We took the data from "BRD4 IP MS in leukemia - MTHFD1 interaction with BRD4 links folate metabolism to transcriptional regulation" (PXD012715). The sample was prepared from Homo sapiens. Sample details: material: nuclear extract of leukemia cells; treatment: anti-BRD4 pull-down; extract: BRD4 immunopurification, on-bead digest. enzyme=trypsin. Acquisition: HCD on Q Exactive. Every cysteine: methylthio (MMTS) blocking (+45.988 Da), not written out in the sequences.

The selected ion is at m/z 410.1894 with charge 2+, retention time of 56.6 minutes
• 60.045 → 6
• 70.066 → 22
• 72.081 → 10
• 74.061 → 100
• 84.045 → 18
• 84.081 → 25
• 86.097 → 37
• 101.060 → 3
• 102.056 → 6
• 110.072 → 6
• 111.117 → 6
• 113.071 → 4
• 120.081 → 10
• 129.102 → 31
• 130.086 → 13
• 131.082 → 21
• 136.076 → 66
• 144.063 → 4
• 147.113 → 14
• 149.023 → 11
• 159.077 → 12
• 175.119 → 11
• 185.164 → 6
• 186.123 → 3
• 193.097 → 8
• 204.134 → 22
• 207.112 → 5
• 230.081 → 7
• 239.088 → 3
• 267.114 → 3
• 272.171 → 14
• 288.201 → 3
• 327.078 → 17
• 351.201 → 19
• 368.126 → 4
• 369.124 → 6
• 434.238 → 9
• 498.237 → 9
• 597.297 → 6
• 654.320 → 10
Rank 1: TGYM(+15.99)FGK
Confidence: 99%
PTMs: oxidation on M4
Share of listed intensity explained: 62%
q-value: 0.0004
Specificity: one end was not made by the enzyme
Interpreted peaks: {"74.061": "a1", "136.076": "imm Y", "129.102": "y1-H2O", "84.081": "imm K-NH3", "204.134": "y2", "131.082": "a2", "351.201": "y3", "147.113": "y1", "130.086": "y1-NH3", "159.077": "b2", "120.081": "imm F", "654.320": "y6-CH4SO", "434.238": "y4-CH4SO", "498.237": "y4", "368.126": "GYM(+15.99) internal", "186.123": "y2-H2O"}